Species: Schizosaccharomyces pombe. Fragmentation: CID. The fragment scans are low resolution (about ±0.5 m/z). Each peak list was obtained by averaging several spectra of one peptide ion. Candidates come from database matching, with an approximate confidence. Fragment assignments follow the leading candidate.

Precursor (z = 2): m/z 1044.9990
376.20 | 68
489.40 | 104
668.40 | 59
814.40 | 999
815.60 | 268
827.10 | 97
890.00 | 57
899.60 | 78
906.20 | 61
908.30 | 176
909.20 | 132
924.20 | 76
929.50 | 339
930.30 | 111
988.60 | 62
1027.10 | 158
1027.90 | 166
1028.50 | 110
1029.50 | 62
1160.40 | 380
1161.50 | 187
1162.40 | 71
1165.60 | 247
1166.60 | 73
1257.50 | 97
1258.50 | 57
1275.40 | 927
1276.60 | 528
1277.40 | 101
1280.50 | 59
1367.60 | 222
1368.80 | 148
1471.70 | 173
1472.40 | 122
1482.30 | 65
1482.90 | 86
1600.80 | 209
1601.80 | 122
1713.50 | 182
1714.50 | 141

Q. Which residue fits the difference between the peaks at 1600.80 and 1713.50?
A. The spacing comes out at 112.70. That corresponds to leucine or isoleucine (L/I), residue mass 113.08.

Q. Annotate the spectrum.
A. y3 +TQK at 376.20; y4 +I at 489.40; y7 +PVE at 814.40; y8 +D at 929.50; y9 +V at 1028.50; y10 +H at 1165.60; y11 +D at 1280.50; y12 +S at 1367.60; y13 +D at 1482.90; y15++ +GL at 827.10; y17++ +C[Carbamidomethyl]Y at 988.60; b8 at 924.20; b10 +HV at 1160.40; b11 +D at 1275.40; b13 +PV at 1471.70; b14 +E at 1600.80; b15 +I at 1713.50; y16-H2O++ at 899.60; b8-H2O at 906.20; b11-H2O at 1257.50; y16++ or b16++ at 908.30; y7 iso1 at 815.60; y9 iso1 at 1029.50; b10 iso1 at 1161.50; y10 iso1 at 1166.60; b11-H2O iso1 at 1258.50; b11 iso1 at 1276.60; b14 iso1 at 1601.80; b15 iso1 at 1714.50

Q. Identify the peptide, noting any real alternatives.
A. LC[Carbamidomethyl]YGLDSDHVDPVEITQK 0.99

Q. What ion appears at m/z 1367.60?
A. The signal at m/z 1367.60 is annotated y12: the last 12 residues (SDHVDPVEITQK), charge 1+.

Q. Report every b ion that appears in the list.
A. b8, b10, b11, b13, b14 and b15.

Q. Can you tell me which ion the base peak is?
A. The peak at m/z 814.40 is the ion y7, which here means the last 7 residues (PVEITQK), charge 1+.